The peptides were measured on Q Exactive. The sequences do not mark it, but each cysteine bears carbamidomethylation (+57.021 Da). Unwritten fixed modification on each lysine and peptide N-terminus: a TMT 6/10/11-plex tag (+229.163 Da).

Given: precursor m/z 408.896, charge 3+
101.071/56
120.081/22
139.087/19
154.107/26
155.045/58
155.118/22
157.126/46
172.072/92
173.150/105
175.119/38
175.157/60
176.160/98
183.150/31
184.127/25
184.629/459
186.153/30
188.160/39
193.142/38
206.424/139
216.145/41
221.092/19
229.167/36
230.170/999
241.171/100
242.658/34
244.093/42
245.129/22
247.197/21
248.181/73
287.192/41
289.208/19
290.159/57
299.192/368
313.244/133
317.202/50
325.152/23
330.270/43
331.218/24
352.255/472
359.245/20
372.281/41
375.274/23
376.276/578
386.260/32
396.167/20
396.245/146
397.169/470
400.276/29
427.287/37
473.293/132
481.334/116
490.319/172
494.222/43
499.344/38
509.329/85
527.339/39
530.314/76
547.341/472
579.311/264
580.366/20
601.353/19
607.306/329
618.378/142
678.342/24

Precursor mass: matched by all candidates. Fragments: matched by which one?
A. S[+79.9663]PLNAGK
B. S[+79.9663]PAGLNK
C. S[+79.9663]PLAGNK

Choose C, S[+79.9663]PLAGNK.

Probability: 0.99
What each peak is:
172.072,int(GN)
230.170,cleaved tag
376.276,y_1+
396.245,b_2-H3PO4+
397.169,b_1+
473.293,y_2-NH3+
490.319,y_2+
494.222,b_2+
509.329,b_3-H3PO4+
530.314,y_3-NH3+
547.341,y_3+
579.311,a_3+
580.366,b_4-H3PO4+
601.353,y_4-NH3+
607.306,b_3+
618.378,y_4+
678.342,b_4+